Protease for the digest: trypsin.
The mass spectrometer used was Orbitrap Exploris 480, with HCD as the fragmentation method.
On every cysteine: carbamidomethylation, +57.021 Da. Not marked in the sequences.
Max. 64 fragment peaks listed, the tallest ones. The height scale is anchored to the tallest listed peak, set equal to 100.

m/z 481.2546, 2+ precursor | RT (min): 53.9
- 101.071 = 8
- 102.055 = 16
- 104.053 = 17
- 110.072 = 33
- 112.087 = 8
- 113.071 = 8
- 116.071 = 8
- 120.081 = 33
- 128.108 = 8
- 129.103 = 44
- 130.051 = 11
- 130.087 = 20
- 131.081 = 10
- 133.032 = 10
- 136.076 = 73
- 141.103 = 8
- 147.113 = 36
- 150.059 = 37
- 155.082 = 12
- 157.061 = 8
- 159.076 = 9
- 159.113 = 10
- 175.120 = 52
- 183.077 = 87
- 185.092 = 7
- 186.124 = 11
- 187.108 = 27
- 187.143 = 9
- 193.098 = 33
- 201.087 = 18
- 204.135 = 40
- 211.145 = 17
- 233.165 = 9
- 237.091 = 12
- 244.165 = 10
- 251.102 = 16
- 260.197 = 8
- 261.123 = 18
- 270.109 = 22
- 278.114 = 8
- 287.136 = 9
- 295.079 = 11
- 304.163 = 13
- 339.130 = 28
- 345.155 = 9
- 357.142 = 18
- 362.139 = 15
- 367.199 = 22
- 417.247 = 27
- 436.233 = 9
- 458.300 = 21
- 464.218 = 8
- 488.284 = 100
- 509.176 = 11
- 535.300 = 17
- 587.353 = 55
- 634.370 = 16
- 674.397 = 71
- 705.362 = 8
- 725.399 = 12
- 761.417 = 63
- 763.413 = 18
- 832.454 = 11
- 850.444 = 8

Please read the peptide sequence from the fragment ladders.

Precursor m/z 481.2546 at 2+ works out to 960.495 Da neutral mass.

In the y series, reading runs from the C-terminus and begins at water plus a proton (19.018):
y1 175.120: +156.102 = R
y2 304.163: +129.043 = E
y3 417.247: +113.084 = L/I
y4 488.284: +71.037 = A
y5 587.353: +99.069 = V
y7 761.417: +174.064 = a mass that would fit S + S
y8 832.454: +71.037 = A
Intact peptide (MH+) less the final y ion: 129.05 = a mass that would fit E

b ladder as read from the N-terminus, with a proton (1.007) as the base:
b1 130.051: +129.044 = a mass that would fit E
b2 201.087: +71.036 = A

Result: [129.044 Da]A[174.064 Da]VALER, incomplete where a mass is shown. Mass does not tell L from I, so L stands for either.

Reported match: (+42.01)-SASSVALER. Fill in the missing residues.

129.044: (+42.01)-S, 129.043 by calculation
174.064: SS, 174.064 by calculation
Calculated mass 960.488 Da; observed 960.495 Da.

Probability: 90%
Fragment assignments:
  102.055 a1
  112.087 R-NH3 immonium
  130.051 b1
  175.120 y1
  183.077 b2-H2O
  201.087 b2
  270.109 b3-H2O
  287.136 y2-NH3
  304.163 y2
  357.142 b4-H2O
  417.247 y3
  488.284 y4
  587.353 y5
  761.417 y7
  832.454 y8